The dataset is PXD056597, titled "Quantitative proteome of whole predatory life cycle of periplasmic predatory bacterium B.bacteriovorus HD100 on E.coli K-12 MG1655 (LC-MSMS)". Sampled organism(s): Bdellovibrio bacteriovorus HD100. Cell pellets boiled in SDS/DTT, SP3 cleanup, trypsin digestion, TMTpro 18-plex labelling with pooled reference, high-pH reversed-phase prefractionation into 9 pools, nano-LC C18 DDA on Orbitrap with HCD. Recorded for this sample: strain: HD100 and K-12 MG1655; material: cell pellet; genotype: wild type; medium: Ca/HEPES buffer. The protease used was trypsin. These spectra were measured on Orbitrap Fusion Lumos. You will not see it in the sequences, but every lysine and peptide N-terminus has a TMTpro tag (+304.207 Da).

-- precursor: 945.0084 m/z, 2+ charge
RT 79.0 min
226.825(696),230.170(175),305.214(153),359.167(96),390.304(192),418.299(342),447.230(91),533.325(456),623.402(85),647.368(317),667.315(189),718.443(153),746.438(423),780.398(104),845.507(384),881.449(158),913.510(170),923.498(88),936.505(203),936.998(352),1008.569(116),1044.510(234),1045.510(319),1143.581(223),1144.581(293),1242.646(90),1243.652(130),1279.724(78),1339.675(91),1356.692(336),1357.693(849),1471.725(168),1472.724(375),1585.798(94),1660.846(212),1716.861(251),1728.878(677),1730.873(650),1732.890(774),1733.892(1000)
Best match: LDNVVYTLGYANSR - 99%
Chemical formula: C78[13C]7H134N20[15N]2O26; Theoretical neutral mass: 1888.0015 Da; Precursor error: +0.4 ppm; Matched intensity: 41%; Bonds covered: 10 of 13; Protein match: Small ribosomal subunit protein uS4A (rpsD1, Q6MJ35); Protein positions: 100-113; Species: Bdellovibrio bacteriovorus; Precursor neutral mass: 1888.002 Da; Residues whose order the peaks leave open: A11-R14
Peak identities: 447.230: y4; 667.315: y6; 780.398: y7; 881.449: y8; 1044.510: y9; 1143.581: y10; 1242.646: y11; 1356.692: y12; 1471.725: y13; 418.299: b1; 533.325: b2; 647.368: b3; 746.438: b4; 845.507: b5; 1008.569: b6; 1279.724: b9; 359.167: y3-NH3; 1339.675: y12-NH3; 390.304: a1; 718.443: a4; 305.214: intact tag; 1144.581: y10 iso1; 1243.652: y11 iso1